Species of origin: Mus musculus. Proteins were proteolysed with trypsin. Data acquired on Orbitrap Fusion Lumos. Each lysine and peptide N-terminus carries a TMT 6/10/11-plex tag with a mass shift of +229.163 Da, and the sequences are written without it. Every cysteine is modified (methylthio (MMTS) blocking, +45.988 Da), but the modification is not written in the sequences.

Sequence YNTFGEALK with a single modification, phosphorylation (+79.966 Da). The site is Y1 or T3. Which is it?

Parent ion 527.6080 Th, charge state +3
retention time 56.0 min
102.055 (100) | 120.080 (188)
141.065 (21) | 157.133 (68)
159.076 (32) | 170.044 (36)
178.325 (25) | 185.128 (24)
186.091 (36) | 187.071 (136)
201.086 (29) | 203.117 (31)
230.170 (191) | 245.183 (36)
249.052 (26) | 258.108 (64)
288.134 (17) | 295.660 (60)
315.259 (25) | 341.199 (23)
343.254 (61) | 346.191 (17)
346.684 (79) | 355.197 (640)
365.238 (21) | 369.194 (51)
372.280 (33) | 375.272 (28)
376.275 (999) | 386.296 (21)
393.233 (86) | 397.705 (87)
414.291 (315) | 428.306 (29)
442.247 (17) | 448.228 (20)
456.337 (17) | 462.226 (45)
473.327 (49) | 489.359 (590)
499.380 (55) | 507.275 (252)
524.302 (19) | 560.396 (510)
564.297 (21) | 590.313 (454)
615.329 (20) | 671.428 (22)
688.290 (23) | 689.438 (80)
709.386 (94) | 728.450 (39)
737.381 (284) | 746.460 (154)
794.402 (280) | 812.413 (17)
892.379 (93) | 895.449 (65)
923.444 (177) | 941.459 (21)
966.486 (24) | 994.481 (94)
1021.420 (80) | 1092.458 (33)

Position of the modification: T3. Written out: YNT[+79.9663]FGEALK. When tested against b1 at 393.233 and b2 at 507.275, the placement at T3 holds and the placement at Y1 does not.

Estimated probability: 0.99
Assignments: y1 376.275 | y2 489.359 | y2²⁺ 245.183 | y3 560.396 | y4 689.438 | y5 746.460 | b1 393.233 | b2 507.275 | b3 688.290 | b5 892.379 | b6 1021.420 | b7 1092.458 | y4-H2O 671.428 | y5-H2O 728.450 | b3-H3PO4 590.313 | b4-H3PO4 737.381 | b5-H3PO4 794.402 | b6-H3PO4 923.444 | b7-H3PO4 994.481 | a1 365.238 | AL-CO internal 157.133 | GE-CO internal 159.076 | AL internal 185.128 | GE internal 187.071 | EA internal 201.086 | GEA internal 258.108 | E immonium 102.055 | F immonium 120.080 | intact tag 230.170